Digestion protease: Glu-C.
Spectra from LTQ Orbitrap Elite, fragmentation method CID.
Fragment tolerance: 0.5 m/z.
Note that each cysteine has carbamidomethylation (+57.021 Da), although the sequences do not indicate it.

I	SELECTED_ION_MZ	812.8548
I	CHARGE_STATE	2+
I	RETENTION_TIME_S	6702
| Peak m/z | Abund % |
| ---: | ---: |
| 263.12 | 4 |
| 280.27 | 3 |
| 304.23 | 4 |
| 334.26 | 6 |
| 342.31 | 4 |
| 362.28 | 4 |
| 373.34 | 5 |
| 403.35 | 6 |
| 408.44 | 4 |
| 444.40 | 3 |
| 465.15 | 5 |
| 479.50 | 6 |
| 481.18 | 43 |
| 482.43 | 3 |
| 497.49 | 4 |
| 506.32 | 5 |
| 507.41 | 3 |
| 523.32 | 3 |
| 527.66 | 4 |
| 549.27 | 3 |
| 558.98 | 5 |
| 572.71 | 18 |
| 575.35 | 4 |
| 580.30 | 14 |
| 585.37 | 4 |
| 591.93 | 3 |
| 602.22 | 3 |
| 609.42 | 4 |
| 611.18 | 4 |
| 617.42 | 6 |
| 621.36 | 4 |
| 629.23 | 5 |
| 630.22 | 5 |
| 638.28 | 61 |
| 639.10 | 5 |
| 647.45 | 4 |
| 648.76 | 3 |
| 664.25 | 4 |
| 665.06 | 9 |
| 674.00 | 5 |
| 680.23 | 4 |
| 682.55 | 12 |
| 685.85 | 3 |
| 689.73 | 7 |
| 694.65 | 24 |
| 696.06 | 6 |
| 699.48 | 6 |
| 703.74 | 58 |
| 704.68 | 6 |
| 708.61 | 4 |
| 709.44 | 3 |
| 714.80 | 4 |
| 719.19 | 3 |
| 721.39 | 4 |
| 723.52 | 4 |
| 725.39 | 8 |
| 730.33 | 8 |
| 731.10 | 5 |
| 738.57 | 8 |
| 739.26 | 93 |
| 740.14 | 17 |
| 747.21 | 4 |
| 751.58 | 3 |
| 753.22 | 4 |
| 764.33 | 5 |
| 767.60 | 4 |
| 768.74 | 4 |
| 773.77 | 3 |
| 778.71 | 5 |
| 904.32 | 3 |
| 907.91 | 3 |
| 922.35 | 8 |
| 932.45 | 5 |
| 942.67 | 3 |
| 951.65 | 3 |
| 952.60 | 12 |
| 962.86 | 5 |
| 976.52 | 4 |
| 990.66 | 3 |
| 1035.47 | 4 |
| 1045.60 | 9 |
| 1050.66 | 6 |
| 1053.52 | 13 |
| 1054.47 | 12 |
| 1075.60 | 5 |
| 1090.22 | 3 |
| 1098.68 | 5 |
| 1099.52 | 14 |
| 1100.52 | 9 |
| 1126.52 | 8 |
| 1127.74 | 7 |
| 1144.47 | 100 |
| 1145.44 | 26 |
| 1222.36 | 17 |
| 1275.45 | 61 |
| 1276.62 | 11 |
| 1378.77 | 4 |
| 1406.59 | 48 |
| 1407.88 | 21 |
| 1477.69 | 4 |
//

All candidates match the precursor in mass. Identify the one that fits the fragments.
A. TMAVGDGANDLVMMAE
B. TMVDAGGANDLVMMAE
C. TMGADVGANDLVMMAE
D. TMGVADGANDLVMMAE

Best fit: A
Matched b and y ion counts: 15 for A, 12 for B, 12 for C and 12 for D.

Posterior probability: 99%
Peak identities:
ion	m/z
y4	481.18
y5 +V	580.30
y8 +NDL	922.35
y12	1222.36
b3 +TMA	304.23
b4 +V	403.35
b6 +GD	575.35
b10	932.45
b11 +L	1045.60
b12 +V	1144.47
b13 +M	1275.45
b14 +M	1406.59
b15 +A	1477.69
b12-H2O	1126.52
b12 M+1	1145.44
b13 M+1	1276.62